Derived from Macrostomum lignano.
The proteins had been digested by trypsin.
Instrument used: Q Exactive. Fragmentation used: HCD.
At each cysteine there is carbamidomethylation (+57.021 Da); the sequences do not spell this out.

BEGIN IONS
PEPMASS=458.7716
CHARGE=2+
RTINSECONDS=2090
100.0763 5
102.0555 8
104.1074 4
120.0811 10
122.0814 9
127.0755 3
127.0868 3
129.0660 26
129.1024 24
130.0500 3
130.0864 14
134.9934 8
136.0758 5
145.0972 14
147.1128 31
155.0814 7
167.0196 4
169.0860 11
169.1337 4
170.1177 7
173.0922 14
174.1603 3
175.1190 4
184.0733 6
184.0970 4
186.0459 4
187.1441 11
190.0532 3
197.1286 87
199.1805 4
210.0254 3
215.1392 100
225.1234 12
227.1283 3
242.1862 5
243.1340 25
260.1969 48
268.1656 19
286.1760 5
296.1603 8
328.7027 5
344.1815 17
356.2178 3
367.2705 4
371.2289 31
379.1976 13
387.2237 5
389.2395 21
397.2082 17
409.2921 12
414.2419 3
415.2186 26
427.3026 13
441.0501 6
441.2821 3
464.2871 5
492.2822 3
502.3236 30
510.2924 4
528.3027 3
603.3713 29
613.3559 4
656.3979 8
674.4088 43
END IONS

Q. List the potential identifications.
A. EIATIEIK
Conf.: 99%

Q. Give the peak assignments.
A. 215.14 -> a2, 260.20 -> y2, 674.41 -> y6, 147.11 -> y1, 371.23 -> y3-H2O, 502.32 -> y4, 603.37 -> y5, 415.22 -> b4, 243.13 -> b2, 129.10 -> y1-H2O, 389.24 -> y3, 344.18 -> TIE internal, 397.21 -> b4-H2O, 145.10 -> AT-CO internal, 130.09 -> y1-NH3, 173.09 -> AT internal, 225.12 -> b2-H2O, 656.40 -> y6-H2O, 296.16 -> b3-H2O, 102.06 -> a1, 155.08 -> AT-H2O internal, 242.19 -> y2-H2O, 387.22 -> a4, 328.70 -> y6-H2O(2+), 286.18 -> a3, 510.29 -> b5-H2O, 356.22 -> IEI internal, 528.30 -> b5

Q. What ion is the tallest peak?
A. It is a2 at m/z 215.1392: the first 2 residues (EI), charge 1+, minus CO.